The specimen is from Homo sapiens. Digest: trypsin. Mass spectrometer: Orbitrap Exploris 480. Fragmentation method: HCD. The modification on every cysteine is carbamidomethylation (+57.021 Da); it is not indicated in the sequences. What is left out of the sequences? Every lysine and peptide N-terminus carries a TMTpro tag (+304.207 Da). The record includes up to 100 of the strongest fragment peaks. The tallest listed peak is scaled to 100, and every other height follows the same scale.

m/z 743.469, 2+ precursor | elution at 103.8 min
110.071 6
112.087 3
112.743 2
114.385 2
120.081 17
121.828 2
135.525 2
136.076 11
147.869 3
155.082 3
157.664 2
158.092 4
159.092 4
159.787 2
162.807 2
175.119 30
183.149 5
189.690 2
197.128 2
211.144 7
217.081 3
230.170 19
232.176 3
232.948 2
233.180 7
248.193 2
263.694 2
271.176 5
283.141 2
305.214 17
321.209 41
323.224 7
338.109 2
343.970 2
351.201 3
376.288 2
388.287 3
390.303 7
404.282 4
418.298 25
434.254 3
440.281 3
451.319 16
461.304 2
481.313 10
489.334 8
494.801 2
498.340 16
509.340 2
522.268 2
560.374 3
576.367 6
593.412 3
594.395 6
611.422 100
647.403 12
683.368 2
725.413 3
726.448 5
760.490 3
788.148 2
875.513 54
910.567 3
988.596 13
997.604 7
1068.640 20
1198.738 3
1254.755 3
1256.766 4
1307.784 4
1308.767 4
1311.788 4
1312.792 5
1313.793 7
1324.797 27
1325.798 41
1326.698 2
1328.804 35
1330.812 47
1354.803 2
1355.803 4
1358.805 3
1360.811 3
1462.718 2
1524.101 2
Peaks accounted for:
| m/z | ion |
|---|---|
| 112.087 | imm(R-NH3) |
| 158.092 | y_1-NH3 |
| 175.119 | y_1 |
| 183.149 | internal-LP-CO |
| 211.144 | internal-LP |
| 271.176 | y_2-NH3 |
| 305.214 | cleaved tag |
| 390.303 | a_1 |
| 418.298 | b_1 |
| 481.313 | y_4-NH3 |
| 489.334 | b_2 |
| 498.340 | y_4 |
| 576.367 | b_3 |
| 594.395 | y_5-NH3 |
| 611.422 | y_5 |
| 647.403 | b_4 |
| 726.448 | y_6 |
| 760.490 | b_5 |
| 875.513 | b_6 |
| 910.567 | y_8 |
| 988.596 | b_7 |
| 997.604 | y_9 |
| 1068.640 | y_10 |
| 1198.738 | b_9 |
Sequence: LASALDLPLLR
Probability: 99%
Molecular formula: C62[13C]7H121N15[15N]2O18
Calculated monoisotopic mass: 1484.9251 Da
Backbone bonds with an ion: 9 of 10
Taxon: Homo sapiens
Measured neutral mass: 1484.923 Da